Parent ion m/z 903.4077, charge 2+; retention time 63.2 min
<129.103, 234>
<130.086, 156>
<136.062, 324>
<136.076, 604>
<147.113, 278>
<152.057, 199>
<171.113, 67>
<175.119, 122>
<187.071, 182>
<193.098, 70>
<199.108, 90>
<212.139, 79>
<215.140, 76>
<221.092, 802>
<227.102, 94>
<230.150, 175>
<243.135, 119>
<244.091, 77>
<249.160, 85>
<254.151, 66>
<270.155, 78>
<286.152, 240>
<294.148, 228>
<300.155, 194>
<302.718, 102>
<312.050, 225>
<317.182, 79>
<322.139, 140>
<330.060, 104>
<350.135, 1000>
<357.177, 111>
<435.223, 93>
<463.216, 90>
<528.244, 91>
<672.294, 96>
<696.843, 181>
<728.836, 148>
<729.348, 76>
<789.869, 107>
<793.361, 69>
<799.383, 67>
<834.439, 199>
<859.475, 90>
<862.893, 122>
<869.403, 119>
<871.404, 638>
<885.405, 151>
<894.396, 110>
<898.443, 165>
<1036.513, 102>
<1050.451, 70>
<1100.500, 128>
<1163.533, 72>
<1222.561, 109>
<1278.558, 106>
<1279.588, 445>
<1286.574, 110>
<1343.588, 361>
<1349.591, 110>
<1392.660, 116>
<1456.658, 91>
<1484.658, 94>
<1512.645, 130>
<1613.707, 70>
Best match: YGELGGESDVRDAYM[+15.9949]K
Confidence in the match: 99%
Close rivals: none
Modifications: oxidation on M15
Precursor mass error: +3.9 ppm
Bonds covered: 12 of 15
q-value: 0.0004
From protein: NADH dehydrogenase [ubiquinone] 1 beta subcomplex subunit 10 (ndub-10, Q93831)
Measured neutral mass: 1804.801 Da
Stretches of unproven order: Y1-G2, G6-E7, S8-D9
Explained peaks: y(1)-H2O (129.103); y(1)-NH3 (130.086); immonium Y (136.076); y(1) (147.113); LG internal (171.113); GE internal (187.071); a(2) (193.098); EL-CO internal (215.140); b(2) (221.092); y(2)-CH4SO (230.150); EL internal (243.135); GGE internal (244.091); y(2) (294.148); GEL internal (300.155); a(3) (322.139); b(3) (350.135); GELG internal (357.177); a(4) (435.223); b(4) (463.216); y(4) (528.244); y(12)^2 (672.294); y(13)-CH4SO^2 (696.843); y(13)^2 (728.836); y(14)^2 (793.361); y(6) (799.383); precursor-CH4SO^2 (871.404); precursor-H2O^2 (894.396); y(7) (898.443); y(9) (1100.500); b(11) (1163.533); y(11)-CH4SO (1222.561); b(12) (1278.558); y(12)-CH4SO (1279.588); y(11) (1286.574); y(12) (1343.588); b(13) (1349.591); y(13) (1456.658); a(14) (1484.658); b(14) (1512.645)

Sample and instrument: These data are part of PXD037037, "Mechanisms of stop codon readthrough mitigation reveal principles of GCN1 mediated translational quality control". The study covers Caenorhabditis elegans and Homo sapiens. The enzyme used for digestion was trypsin. MS/MS on Q Exactive HF, fragmentation by HCD.